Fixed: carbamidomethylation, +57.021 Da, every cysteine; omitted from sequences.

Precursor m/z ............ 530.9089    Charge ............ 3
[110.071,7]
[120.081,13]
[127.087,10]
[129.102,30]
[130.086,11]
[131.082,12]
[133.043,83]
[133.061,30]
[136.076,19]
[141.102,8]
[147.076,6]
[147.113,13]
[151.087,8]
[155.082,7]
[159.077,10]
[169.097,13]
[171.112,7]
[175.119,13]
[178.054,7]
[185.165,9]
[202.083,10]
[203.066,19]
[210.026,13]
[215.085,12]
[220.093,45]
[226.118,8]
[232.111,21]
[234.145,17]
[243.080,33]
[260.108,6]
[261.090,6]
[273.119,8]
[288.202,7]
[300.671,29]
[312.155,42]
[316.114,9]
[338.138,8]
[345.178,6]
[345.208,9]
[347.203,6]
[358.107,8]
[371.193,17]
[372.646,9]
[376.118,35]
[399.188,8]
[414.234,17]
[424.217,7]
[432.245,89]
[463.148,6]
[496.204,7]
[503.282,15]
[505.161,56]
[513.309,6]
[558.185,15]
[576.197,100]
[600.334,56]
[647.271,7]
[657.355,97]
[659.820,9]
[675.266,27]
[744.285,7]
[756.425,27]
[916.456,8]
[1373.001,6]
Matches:
- [Acetyl]-M[Oxidation]ADEAVCVGPAPTSK [0.85]
PTMs: acetylation on the N-terminus and oxidation on M1 | Molecular formula: C65H107N17O25S2 | Monoisotopic mass: 1589.7065 Da | Matched intensity: 68% | Protein: Propionyl-CoA carboxylase alpha chain, mitochondrial (PCCA, P05165) | Protein positions: 105-119 | Taxon: Homo sapiens | Order taken from the database: M1-A2, P12-T13
Assignments:
147.11,y1 +K
234.15,y2 +S
432.25,y4 +PT
503.28,y5 +A
600.33,y6 +P
300.67,y6 2+
657.36,y7 +G
756.43,y8 +V
916.46,y9 +C
261.09,b2 +[Acetyl]-M[Oxidation]A
376.12,b3 +D
505.16,b4 +E
576.20,b5 +A
675.27,b6 +V
129.10,y1-H2O
130.09,y1-NH3
414.23,y4-H2O
243.08,b2-H2O
358.11,b3-H2O
558.19,b5-H2O
647.27,a6
127.09,internal GP-CO
141.10,internal PA-CO
155.08,internal GP
169.10,internal PA
171.11,internal AV
226.12,internal GPA
232.11,internal VC-CO
260.11,internal VC
316.11,internal ADE
133.04,imm(C(cam))

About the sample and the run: Sample from Homo sapiens. The sample: strain: HEK293T; material: cell lysate pulldown; extract: neutravidin affinity pulldown. The protease here was trypsin. Instrument: Orbitrap Exploris 480. Fragment m/z values are singly charged equivalents where a charge could be assigned, and as recorded otherwise.